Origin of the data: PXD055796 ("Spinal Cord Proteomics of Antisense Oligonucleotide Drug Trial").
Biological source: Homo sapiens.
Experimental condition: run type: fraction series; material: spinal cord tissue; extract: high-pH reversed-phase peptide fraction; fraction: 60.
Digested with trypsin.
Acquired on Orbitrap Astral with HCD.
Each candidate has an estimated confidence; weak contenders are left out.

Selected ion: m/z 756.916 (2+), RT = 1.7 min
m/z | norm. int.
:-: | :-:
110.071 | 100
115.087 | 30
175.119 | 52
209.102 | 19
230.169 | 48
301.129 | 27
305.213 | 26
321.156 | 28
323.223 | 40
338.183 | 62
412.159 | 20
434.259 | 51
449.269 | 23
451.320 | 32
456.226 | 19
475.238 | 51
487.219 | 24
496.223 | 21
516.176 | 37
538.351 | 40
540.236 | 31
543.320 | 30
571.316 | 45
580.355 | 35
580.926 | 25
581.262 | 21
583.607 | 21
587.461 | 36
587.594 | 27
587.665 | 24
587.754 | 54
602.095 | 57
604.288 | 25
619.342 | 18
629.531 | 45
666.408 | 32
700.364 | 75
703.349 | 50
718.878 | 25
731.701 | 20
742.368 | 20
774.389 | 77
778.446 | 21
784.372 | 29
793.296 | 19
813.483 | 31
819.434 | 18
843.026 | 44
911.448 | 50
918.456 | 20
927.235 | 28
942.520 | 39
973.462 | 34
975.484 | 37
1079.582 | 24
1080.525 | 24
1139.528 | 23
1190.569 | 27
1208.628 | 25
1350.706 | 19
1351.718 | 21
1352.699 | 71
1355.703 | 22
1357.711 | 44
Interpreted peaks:
110.071 → immonium H
700.364 → b3
434.259 → b1
571.316 → b2
538.351 → y2
942.520 → y5
975.484 → b5
451.320 → y1
666.408 → y3
813.483 → y4
543.320 → a2
305.213 → intact tag
1079.582 → y6
Peptide: [TMTpro]-EHEFQSK[TMTpro]
Certainty: high
Mods: a TMTpro tag on the N-terminus and a TMTpro tag on K7 | Monoisotopic mass: 1511.8229 Da | Backbone bonds with an ion: 6 of 6 | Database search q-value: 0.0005 | Protein match: V-type proton ATPase subunit G 2 (ATP6V1G2, O95670) | Protein's organism: Homo sapiens | Stretches of unproven order: none